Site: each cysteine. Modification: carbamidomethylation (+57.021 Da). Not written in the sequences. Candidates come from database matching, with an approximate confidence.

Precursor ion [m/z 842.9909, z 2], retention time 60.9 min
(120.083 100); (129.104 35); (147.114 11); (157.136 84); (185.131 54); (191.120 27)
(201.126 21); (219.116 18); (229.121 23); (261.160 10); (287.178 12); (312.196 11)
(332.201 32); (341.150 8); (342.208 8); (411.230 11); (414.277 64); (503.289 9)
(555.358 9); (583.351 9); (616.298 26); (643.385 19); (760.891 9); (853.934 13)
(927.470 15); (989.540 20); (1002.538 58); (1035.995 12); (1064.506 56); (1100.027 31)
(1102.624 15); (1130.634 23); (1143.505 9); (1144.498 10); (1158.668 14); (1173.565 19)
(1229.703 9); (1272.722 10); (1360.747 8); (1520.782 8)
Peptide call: TPLTGILGASSAILENK, fairly high, 90%
Theoretical neutral mass: 1683.9407 Da
Intensity explained: 15%
Backbone bonds with an ion: 7 of 16
Observed mass: 1683.967 Da
Explained peaks: y_1 147.114; y_2 261.160; y_4 503.289; y_10 989.540; y_11 1102.624; y_13 1272.722; b_3 312.196; b_6 583.351; y_1-H2O 129.104; a_6 555.358

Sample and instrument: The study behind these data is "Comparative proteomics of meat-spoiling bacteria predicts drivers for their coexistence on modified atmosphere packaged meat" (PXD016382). The sample: material: bacterial cells; medium: meat simulation medium; time: exponential growth phase. The sample was digested using trypsin. These are HCD spectra acquired on Q Exactive HF-X.